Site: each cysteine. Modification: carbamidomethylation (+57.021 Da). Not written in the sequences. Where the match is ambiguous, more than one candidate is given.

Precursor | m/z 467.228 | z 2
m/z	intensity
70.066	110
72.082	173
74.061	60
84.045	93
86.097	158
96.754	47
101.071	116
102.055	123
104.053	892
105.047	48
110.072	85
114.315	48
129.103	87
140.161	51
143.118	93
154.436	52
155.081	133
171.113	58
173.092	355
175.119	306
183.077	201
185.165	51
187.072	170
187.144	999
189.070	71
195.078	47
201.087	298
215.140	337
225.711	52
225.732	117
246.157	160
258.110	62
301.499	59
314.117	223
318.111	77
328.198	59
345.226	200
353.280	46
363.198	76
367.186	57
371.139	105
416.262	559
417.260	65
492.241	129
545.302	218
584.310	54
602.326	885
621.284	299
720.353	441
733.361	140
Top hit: EAMGEAVAR
Probability correct: 0.99
Lower-ranked matches: none close
Modified residues: none; Chemical formula: C37H64N12O14S; Calculated monoisotopic mass: 932.4386 Da; Matched intensity: 60%; Bonds covered: 7 of 8; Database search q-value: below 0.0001; Order not shown by the fragments: E1-A2
Labelled peaks:
175.12,y1
246.16,y2
345.23,y3
416.26,y4
545.30,y5
602.33,y6
733.36,y7
367.19,y7 2+
201.09,b2
328.20,y3-NH3
584.31,y6-H2O
183.08,b2-H2O
314.12,b3-H2O
371.14,b4-H2O
102.06,a1
173.09,a2
143.12,internal-AV-CO
171.11,internal-AV
187.07,internal-GE
189.07,internal-MG
258.11,internal-GEA
318.11,internal-MGE
72.08,immonium V
84.05,immonium E-H2O
104.05,immonium M

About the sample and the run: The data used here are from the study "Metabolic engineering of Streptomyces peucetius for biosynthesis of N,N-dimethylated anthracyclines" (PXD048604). Species sampled: Streptomyces peucetius subsp. caesius. The enzyme used for digestion was trypsin. Note that the data were acquired on Q Exactive HF with HCD fragmentation.